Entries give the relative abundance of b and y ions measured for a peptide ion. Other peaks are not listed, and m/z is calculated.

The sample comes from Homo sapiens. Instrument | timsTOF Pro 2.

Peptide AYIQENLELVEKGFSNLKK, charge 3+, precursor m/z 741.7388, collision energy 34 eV
235.11 54 b2
348.19 47 b3
476.25 55 b4
525.80 35 y9^2+
575.33 46 y10^2+
696.40 65 y12^2+
736.44 43 y6
744.39 20 b13^2+
793.46 10 y7
809.96 49 y14^2+
817.92 71 b14^2+
832.42 12 b7
861.44 57 b15^2+
874.48 100 y15^2+
921.55 21 y8
938.51 95 y16^2+
995.05 68 y17^2+
1050.59 35 y9
1076.59 45 y18^2+
1149.66 29 y10
1262.75 24 y11
1391.79 23 y12
1504.87 25 y13

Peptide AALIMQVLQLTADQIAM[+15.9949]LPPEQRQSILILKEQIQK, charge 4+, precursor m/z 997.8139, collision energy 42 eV
256.17 31 b3
500.29 35 b5
500.31 43 y8^2+
628.35 18 b6
727.42 100 b7
840.50 17 b8
863.02 41 y14^2+
886.54 32 y7
968.56 12 b9
976.07 36 y16^2+
1024.60 26 y17^2+
1081.14 26 y18^2+
1112.70 19 y9
1182.69 26 b11
1438.77 25 b26^2+
1454.30 7 y25^2+

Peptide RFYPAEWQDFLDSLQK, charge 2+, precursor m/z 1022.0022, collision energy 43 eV
275.17 21 y2
467.24 48 b3
475.29 100 y4
703.40 55 y6
764.37 68 b6
850.47 26 y7
950.45 61 b7
965.49 57 y8
1193.54 46 b9
1408.67 48 y11
1568.72 19 b12
1576.76 50 y13

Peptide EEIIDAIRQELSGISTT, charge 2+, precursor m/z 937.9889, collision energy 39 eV
308.15 40 y3
372.18 77 b3
421.23 69 y4
478.25 77 y5
485.26 72 b4
565.28 69 y6
600.29 53 b5
671.32 68 b6
678.37 36 y7
784.41 100 b7
807.41 53 y8
940.51 57 b8
1068.57 58 b9
1091.57 54 y10
1197.61 78 b10
1275.69 35 y12
1310.70 40 b11
1390.72 55 y13
1397.73 46 b12
1454.75 36 b13
1567.83 68 b14

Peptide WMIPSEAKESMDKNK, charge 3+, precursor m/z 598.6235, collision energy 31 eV
261.16 28 y2
318.13 36 b2
389.25 22 y3
431.21 18 b3
504.28 18 y4
580.28 32 b10^2+
590.29 16 y10^2+
682.33 100 y12^2+
722.35 16 y6
738.87 78 y13^2+
804.39 40 y14^2+
815.38 26 b7
824.38 24 b14^2+
851.39 11 y7
979.49 19 y8
1050.52 12 y9
1363.65 26 y12

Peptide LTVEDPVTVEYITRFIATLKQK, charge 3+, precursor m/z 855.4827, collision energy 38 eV
443.25 38 b4
474.80 57 y8^2+
516.35 11 y4
552.85 65 y9^2+
558.28 27 b5
603.37 27 y10^2+
655.33 68 b6
659.91 77 y11^2+
688.44 23 y6
741.45 90 y12^2+
801.52 30 y7
855.45 99 b8
855.50 100 y14^2+
906.02 34 y15^2+
954.51 67 b9
1004.09 65 y17^2+
1061.60 61 y18^2+
1126.12 46 y19^2+
1175.65 44 y20^2+
1226.18 78 y21^2+
1246.62 22 b11